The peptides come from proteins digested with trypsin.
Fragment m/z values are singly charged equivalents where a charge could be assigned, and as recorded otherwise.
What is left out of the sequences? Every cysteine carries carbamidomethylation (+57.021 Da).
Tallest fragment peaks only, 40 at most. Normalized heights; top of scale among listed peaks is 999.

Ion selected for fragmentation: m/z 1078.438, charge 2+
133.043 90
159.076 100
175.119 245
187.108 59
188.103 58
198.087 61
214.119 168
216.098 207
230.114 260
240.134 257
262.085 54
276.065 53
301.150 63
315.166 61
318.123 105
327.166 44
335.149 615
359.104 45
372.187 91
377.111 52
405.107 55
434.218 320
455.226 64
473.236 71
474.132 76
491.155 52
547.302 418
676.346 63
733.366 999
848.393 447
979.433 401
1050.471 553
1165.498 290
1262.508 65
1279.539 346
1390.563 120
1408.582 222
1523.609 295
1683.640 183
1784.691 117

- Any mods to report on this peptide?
  Negative.

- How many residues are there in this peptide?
  It contains 19 residues.

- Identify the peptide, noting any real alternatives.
  1. ASVNTCDENDAMDGELVCR: 99%

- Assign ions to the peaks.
  m/z 733.37: y6
m/z 335.15: y2
m/z 1050.47: y9
m/z 848.39: y7
m/z 547.30: y4
m/z 979.43: y8
m/z 1279.54: y11
m/z 434.22: y3
m/z 1523.61: y13
m/z 1165.50: y10
m/z 240.13: b3-18
m/z 175.12: y1
m/z 1408.58: y12
m/z 216.10: int(NT)
m/z 1683.64: y14
m/z 214.12: int(VN)
m/z 1390.56: y12-18
m/z 1784.69: y15
m/z 318.12: y2-17
m/z 159.08: b2
m/z 372.19: b4
m/z 133.04: immonium C(cam)
m/z 473.24: b5
m/z 1262.51: y11-17
m/z 455.23: b5-18
m/z 301.15: int(SVN)
m/z 676.35: y5
m/z 198.09: int(NT-18)
m/z 315.17: int(VNT)
m/z 187.11: int(SV)
m/z 188.10: int(NT-28)
m/z 405.11: int(CDE)
m/z 262.09: int(TC)
m/z 276.07: int(CD)
m/z 377.11: int(TCD)
m/z 491.16: int(NTCD)
m/z 359.10: int(TCD-18)